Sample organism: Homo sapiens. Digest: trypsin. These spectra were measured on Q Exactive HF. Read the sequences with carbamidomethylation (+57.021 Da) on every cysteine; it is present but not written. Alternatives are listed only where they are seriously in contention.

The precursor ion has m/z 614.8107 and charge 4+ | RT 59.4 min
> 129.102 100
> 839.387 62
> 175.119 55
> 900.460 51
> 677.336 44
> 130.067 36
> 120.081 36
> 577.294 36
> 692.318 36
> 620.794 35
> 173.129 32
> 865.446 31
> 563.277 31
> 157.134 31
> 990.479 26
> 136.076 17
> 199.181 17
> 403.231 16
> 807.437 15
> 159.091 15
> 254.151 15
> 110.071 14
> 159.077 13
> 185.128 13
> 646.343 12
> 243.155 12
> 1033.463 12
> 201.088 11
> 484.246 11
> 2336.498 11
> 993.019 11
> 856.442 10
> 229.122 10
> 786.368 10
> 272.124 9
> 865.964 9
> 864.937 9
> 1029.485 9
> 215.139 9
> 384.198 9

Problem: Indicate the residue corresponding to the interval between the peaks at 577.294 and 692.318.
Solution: It works out to 115.024, which fits aspartate (D) (residue mass 115.027).

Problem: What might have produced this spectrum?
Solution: VFVHYTGWLLDGTKFDSSLDR
Assignment confidence: confident, 99%

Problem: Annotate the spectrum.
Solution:
ion	m/z
y1	175.119
y3	403.231
y5	577.294
y6	692.318
y7	839.387
y8^2	484.246
y10^2	563.277
y11^2	620.794
y12^2	677.336
b5	646.343
b8	990.479
int TG	159.077
imm. H	110.071
imm. F	120.081
imm. Y	136.076
imm. W	159.091

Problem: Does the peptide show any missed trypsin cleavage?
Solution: missed=1; after K14.